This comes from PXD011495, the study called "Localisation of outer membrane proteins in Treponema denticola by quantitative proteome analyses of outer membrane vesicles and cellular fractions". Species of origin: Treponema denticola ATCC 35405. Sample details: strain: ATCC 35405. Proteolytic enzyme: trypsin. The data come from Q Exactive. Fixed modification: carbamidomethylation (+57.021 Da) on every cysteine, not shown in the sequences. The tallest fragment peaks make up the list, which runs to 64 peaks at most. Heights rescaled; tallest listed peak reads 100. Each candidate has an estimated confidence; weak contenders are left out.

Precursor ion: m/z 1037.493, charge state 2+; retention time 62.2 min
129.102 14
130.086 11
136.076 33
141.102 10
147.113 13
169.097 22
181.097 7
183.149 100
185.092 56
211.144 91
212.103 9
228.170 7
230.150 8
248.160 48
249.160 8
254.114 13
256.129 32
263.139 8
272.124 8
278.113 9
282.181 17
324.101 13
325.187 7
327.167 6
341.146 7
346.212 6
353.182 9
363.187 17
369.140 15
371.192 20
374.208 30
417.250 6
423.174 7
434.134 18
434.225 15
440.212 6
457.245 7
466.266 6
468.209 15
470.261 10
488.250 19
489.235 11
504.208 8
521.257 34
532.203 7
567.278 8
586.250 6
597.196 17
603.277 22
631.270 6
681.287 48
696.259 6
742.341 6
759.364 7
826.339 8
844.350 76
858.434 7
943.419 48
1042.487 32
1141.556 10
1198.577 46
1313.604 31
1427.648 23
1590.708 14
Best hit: TTAPLYNDGVVVYCSADTK (0.99)
Mods: only the fixed ones
Formula: C90H140N22O32S
Calculated mass: 2072.9725 Da
Matched intensity: 82%
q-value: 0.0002
Protein's organism: Treponema denticola
Precursor neutral mass: 2072.971 Da
Annotation: 129.10 y1-H2O, 130.09 y1-NH3, 136.08 imm. Y, 141.10 AP-CO internal, 147.11 y1, 169.10 AP internal, 183.15 PL-CO internal, 185.09 b2-H2O, 211.14 PL internal, 230.15 y2-H2O, 248.16 y2, 256.13 b3-H2O, 263.14 VY internal, 272.12 DGV internal, 278.11 YN internal, 282.18 APL internal, 324.10 YC internal, 353.18 b4-H2O, 363.19 y3, 371.19 b4, 374.21 PLY internal, 434.13 CSAD internal, 434.23 y4, 466.27 b5-H2O, 488.25 PLYN internal, 521.26 y5, 603.28 PLYND internal, 681.29 y6, 826.34 y7-H2O, 844.35 y7, 943.42 y8, 1042.49 y9, 1141.56 y10, 1198.58 y11, 1313.60 y12, 1427.65 y13, 1590.71 y14